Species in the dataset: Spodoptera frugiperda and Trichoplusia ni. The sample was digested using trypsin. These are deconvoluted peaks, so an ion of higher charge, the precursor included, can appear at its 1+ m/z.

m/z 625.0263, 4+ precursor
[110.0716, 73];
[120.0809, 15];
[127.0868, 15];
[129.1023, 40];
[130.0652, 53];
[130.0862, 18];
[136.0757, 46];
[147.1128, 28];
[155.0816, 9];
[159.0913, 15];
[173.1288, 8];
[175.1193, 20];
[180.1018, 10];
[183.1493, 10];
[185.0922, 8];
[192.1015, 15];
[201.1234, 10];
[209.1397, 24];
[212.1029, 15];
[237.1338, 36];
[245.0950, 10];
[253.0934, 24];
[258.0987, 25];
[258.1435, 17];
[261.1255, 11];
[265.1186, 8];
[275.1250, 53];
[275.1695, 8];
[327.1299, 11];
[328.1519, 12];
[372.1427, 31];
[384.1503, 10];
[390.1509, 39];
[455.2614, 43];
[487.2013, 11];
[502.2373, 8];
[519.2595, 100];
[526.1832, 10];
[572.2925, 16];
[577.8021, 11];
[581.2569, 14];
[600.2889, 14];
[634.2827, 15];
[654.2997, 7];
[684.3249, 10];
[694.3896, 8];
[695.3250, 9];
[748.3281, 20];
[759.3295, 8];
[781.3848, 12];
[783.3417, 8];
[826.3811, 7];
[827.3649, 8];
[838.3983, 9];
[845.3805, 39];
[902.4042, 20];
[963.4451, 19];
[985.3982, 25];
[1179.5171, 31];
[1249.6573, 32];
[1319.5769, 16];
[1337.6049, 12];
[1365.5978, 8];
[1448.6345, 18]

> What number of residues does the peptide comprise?
It has 21 residues.

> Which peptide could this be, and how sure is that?
HHDPLPEHSEWTEGPNDPM(+15.99)QK
Match confidence: 99%

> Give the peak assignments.
147.11 = y1+; 275.17 = y2+; 519.26 = y4+; 634.28 = y5+; 748.33 = y6+; 845.38 = y7+; 902.40 = y8+; 275.13 = b2+; 390.15 = b3+; 487.20 = b4+; 600.29 = b5+; 826.38 = b7+; 963.45 = b8+; 1179.52 = b10+; 1365.60 = b11+; 129.10 = y1-H2O+; 130.09 = y1-NH3+; 258.14 = y2-NH3+; 455.26 = y4-CH4SO+; 502.24 = y4-NH3+; 781.38 = y7-CH4SO+; 827.36 = y7-H2O+; 372.14 = b3-H2O+; 581.26 = b10-H2O++; 1448.63 = b12-H2O+; 572.29 = a5+; 1337.60 = a11+; 127.09 = int(GP-CO); 155.08 = int(GP); 212.10 = int(PN); 245.10 = int(PM(+15.99)); 253.09 = int(HD); 327.13 = int(PND); 384.15 = int(GPND); 110.07 = imm H; 159.09 = imm W